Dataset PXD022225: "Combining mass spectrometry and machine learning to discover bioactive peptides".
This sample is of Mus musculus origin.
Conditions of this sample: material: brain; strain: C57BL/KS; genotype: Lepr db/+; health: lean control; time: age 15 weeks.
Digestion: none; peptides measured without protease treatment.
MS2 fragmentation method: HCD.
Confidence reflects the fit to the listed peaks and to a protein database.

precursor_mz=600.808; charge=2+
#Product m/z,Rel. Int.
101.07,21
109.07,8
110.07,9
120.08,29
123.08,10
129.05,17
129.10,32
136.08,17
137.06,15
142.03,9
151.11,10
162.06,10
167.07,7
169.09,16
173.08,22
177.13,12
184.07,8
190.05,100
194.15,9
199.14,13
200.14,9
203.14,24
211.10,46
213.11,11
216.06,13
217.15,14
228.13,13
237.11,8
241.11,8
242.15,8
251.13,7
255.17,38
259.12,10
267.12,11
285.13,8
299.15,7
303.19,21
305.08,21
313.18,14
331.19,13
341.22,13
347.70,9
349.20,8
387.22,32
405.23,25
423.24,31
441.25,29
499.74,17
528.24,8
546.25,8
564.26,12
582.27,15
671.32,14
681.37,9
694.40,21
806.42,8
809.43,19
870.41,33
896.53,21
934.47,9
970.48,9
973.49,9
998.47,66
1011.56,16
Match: (+42.01)-M(+15.99)DPLRAQQLA (secure, 99%)
Modified residues: acetylation on the N-terminus and oxidation on M1; Formula: C50H85N15O17S; Protein: Mitochondrial import inner membrane translocase subunit Tim10 (Timm10, P62073); Position in protein: 1-10
Peaks accounted for:
190.05  b1
998.47  b8
870.41  b7
441.25  y4-H2O
203.14  y2
305.08  b2
896.53  y8
694.40  int. PLRAQQ
101.07  immonium Q
499.74  b8++
1011.56  y9
671.32  b5
162.06  a1
970.48  a8
934.47  b8-CH4SO
806.42  b7-CH4SO